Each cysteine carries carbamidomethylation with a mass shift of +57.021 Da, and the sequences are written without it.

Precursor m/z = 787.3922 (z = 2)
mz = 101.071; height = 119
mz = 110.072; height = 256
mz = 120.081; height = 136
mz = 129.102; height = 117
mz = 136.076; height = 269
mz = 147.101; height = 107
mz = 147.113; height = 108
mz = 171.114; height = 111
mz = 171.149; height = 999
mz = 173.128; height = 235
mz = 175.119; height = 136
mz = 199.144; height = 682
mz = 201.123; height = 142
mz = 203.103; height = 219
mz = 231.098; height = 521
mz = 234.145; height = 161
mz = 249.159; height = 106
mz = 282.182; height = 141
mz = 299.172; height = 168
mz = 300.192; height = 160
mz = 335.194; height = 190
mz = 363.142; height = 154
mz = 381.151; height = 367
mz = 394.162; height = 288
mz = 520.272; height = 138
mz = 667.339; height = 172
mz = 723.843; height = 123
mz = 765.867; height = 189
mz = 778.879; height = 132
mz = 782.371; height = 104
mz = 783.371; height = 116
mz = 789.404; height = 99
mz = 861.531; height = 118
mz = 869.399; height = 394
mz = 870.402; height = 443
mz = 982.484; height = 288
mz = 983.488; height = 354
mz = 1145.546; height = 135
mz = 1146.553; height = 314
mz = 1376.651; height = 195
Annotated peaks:
  120.08 F immonium
  129.10 y1-H2O
  136.08 Y immonium
  147.11 y1
  171.15 a2
  173.13 int. VT-CO
  199.14 b2
  201.12 int. VT
  203.10 int. TE-CO
  231.10 int. TE
  234.15 y2
  282.18 b3-H2O
  300.19 b3
  335.19 y3
  394.16 int. TEY
  520.27 y5
  667.34 y6
  778.88 precursor-NH3^2+
  782.37 y7
  869.40 y8
  982.48 y9
  983.49 y9 isotope
  1145.55 y10
Ranked matches: {"VVTEYLSDFNATSK": "99%"}
Molecular formula: C70H108N16O25
Error: +1.7 ppm
Bond coverage: 11 of 13
Precursor neutral mass: 1572.770 Da
Residues whose order the peaks leave open: N10-A11

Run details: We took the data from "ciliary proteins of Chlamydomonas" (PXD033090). The sample was prepared from Chlamydomonas reinhardtii. Sample conditions: strain: 21gr (CC-1690, mt+); genotype: wild type; material: cilia. The digest was prepared with trypsin. Tandem mass spectra were obtained on Q Exactive HF by means of HCD fragmentation.